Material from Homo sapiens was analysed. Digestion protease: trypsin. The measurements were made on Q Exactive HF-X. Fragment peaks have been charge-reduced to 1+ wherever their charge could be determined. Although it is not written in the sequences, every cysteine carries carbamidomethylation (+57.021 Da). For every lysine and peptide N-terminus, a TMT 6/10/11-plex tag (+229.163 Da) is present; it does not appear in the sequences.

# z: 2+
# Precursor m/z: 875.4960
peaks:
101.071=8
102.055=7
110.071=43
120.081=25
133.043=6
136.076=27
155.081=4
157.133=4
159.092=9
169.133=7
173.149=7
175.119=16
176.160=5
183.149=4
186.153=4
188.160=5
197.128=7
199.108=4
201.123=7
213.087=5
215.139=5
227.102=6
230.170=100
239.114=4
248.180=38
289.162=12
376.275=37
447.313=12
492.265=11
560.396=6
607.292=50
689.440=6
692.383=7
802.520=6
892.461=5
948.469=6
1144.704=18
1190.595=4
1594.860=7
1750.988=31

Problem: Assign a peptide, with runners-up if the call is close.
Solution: FDDPMLLELAK
Probability: 99%

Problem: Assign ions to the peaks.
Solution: 102.055 immonium E, 120.081 immonium F, 230.170 tag ion, 376.275 y1, 447.313 y2, 492.265 b2, 560.396 y3, 607.292 b3, 689.440 y4, 802.520 y5, 948.469 b6, 1190.595 b8

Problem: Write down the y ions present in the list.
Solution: y1, y2, y3, y4 and y5.

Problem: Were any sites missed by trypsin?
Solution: No site was missed.